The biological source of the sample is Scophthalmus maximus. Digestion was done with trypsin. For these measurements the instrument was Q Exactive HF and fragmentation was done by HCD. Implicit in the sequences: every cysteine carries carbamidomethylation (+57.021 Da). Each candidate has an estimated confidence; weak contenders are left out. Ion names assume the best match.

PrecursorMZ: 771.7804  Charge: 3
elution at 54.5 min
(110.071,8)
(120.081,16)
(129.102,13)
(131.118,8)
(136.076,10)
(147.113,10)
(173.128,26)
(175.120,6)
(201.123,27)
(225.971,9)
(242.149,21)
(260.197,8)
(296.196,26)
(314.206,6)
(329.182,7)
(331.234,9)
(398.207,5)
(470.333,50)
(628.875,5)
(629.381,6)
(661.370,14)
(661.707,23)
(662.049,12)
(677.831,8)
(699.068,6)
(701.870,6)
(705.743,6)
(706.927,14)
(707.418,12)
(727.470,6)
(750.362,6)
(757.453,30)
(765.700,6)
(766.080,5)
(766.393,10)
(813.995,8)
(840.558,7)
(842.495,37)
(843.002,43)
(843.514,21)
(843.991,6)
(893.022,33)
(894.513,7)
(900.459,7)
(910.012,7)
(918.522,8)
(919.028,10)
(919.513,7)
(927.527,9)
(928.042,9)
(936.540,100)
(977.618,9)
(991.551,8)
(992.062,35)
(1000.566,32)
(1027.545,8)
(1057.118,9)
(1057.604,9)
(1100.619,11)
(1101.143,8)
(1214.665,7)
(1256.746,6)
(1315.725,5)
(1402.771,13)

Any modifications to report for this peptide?
No, nothing to report.

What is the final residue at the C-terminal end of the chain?
Lysine, K.

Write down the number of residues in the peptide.
It contains 23 residues.

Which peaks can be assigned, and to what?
[(147.113, "y1"), (260.197, "y2"), (470.333, "y4"), (727.470, "y7"), (840.558, "y8"), (977.618, "y9"), (1256.746, "y12"), (628.875, "y12^2"), (706.927, "y14^2"), (757.453, "y15^2"), (813.995, "y16^2"), (842.495, "y17^2"), (893.022, "y18^2"), (936.540, "y19^2"), (1000.566, "y20^2"), (1057.118, "y21^2"), (1100.619, "y22^2"), (201.123, "b2"), (314.206, "b3"), (1057.604, "b11"), (129.102, "y1-18"), (927.527, "y19-18^2"), (928.042, "y19-17^2"), (991.551, "y20-18^2"), (992.062, "y20-17^2"), (296.196, "b3-18"), (173.128, "a2"), (242.149, "int IQ"), (329.182, "int SIQ"), (110.071, "imm. H"), (629.381, "y12^2 iso1"), (843.002, "y17^2 iso1")]

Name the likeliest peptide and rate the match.
#1 LSIQSTGLTGVAAHHLSAVPLLK, probability 99%

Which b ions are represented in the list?
b2, b3 and b11.

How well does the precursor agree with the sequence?
The m/z calculates to 771.7811, so the error is -1.0 ppm.